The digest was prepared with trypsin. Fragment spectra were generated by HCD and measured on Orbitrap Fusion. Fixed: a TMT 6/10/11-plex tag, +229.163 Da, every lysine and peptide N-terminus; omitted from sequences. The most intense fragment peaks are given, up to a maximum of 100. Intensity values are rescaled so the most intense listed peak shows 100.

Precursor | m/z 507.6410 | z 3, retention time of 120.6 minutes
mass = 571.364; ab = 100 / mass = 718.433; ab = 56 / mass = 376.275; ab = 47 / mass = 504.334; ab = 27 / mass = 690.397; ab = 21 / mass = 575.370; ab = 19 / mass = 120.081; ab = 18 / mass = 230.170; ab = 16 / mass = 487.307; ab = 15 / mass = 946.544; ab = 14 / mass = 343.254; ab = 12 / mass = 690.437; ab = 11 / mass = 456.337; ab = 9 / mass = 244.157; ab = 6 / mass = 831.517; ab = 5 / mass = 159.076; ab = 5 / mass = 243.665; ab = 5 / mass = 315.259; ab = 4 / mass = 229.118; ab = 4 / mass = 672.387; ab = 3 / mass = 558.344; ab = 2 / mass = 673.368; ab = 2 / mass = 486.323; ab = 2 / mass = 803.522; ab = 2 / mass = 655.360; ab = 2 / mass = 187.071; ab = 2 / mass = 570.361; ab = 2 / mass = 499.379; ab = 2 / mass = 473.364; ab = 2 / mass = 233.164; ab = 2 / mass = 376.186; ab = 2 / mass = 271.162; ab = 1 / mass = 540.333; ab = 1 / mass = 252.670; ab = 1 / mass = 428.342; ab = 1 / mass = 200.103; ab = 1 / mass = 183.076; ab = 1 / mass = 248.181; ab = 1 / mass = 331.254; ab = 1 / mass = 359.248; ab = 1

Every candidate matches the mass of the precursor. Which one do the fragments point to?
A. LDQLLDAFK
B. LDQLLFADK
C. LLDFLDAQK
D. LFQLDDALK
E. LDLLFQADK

C; LLDFLDAQK. Per candidate, the matched b and y ions number 2 for A, 2 for B, 11 for C, 2 for D and 5 for E.

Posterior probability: 0.99
Fragment assignments: 120.081 immonium F | 159.076 int. DA-28 | 187.071 int. DA | 200.103 int. AQ | 229.118 int. LD | 230.170 whole tag | 244.157 y2-17^2+ | 252.670 y2^2+ | 315.259 a1 | 343.254 b1 | 359.248 y1-17 | 376.186 int. LDF | 376.275 y1 | 428.342 a2 | 456.337 b2 | 486.323 y2-18 | 487.307 y2-17 | 504.334 y2 | 558.344 y3-17 | 571.364 b3 | 575.370 y3 | 672.387 y4-18 | 673.368 y4-17 | 690.397 y4 | 690.437 a4 | 718.433 b4 | 803.522 a5 | 831.517 b5 | 946.544 b6